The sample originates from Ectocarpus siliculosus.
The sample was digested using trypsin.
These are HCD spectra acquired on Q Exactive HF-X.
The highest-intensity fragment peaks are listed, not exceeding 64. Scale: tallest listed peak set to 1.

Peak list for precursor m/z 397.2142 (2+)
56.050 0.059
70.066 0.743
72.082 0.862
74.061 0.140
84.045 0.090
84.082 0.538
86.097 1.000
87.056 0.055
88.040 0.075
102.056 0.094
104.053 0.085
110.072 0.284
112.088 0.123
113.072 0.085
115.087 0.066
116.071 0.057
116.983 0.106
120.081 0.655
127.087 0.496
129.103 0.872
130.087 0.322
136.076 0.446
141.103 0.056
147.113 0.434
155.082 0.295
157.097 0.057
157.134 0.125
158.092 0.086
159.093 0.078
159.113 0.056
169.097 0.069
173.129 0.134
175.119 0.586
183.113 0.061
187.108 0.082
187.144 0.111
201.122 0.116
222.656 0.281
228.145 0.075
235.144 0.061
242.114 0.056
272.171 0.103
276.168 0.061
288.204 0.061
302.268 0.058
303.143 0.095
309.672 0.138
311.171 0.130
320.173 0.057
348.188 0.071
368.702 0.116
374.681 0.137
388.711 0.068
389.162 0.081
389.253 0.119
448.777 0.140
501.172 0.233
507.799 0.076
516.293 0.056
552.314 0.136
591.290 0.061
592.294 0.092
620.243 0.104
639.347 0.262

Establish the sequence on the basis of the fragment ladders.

The 2+ precursor ion, m/z 397.2142, has neutral mass 792.414 Da.

For the y series, read from the C-terminus and start from water plus a proton (19.018):
y1 175.119: +156.101 = R
y2 288.204: +113.085 = L/I
y3 389.253: +101.049 = T
y4 552.314: +163.061 = Y
y5 639.347: +87.033 = S
Difference between MH+ and the last y ion: 154.07 = a gap that may be G + P (this step gives no order)

b series, reading in from the N-terminus, initial value a proton (1.007):
b2 155.082: +154.075 = a gap that may be G + P (this step gives no order)
b3 242.114: +87.032 = S

So far the sequence reads {154.075}SYTLR, with masses in place of the unread parts. I and L are not distinguished.

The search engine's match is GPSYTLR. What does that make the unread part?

Gap 154.075 -> GP (154.074)
Total: 792.413 Da calculated, 792.414 Da from the precursor.

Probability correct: 99%
Fragment annotation:
- y1 +R, 175.119
- y2 +L, 288.204
- y3 +T, 389.253
- y4 +Y, 552.314
- y5 +S, 639.347
- y6++ +P, 368.702
- b2 +GP, 155.082
- b3 +S, 242.114
- y1-NH3, 158.092
- y5-H2O++, 311.171
- a2, 127.087
- immonium P, 70.066
- immonium T, 74.061
- immonium L/I, 86.097
- immonium R-NH3, 112.088
- immonium Y, 136.076